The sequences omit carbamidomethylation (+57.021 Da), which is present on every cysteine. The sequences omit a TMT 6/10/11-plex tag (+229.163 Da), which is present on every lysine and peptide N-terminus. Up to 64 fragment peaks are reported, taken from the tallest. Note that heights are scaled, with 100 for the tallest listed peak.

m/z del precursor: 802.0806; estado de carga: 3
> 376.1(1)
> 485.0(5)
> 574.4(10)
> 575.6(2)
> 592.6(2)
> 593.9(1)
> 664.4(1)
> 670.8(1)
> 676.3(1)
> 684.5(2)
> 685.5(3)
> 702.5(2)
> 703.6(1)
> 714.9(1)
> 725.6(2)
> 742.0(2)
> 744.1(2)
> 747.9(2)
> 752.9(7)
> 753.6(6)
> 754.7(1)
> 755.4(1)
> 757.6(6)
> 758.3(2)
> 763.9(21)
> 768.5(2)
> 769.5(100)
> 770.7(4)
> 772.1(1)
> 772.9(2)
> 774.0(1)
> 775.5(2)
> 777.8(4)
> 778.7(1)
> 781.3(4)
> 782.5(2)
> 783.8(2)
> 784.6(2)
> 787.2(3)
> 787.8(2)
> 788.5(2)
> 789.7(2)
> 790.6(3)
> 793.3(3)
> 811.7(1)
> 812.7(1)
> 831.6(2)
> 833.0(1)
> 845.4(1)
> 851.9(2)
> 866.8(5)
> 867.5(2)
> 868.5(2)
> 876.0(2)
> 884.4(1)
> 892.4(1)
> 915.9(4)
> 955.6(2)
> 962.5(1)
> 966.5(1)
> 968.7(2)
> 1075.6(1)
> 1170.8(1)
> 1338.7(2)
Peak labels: 574.4 -> y3 +PTK, 702.5 -> y4 +Q, 831.6 -> y5 +E, 485.0 -> y6^2 +H, 851.9 -> b14^2, 685.5 -> y4-NH3, 1338.7 -> b12-H3PO4, 769.5 -> precursor-H3PO4^3, 703.6 -> y4+i
Proposed sequence: SQGPALTASQS[Phospho]VHEQPTK - 65% / SQGPALTAS[Phospho]QSVHEQPTK - 35%
Too few site-determining ions to place the modification firmly.
Organism: Mus musculus
Neutral mass: 2403.220 Da

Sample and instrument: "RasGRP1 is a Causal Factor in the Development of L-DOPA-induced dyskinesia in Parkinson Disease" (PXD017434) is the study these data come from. Species: Mus musculus. Sample conditions: material: striatum; treatment: L-DOPA; extract: phosphopeptide enrichment (Fe-NTA). The digest was prepared with trypsin. Instrument: Orbitrap Fusion (fragmentation by CID). MS2 resolution: low (0.5 m/z tolerance).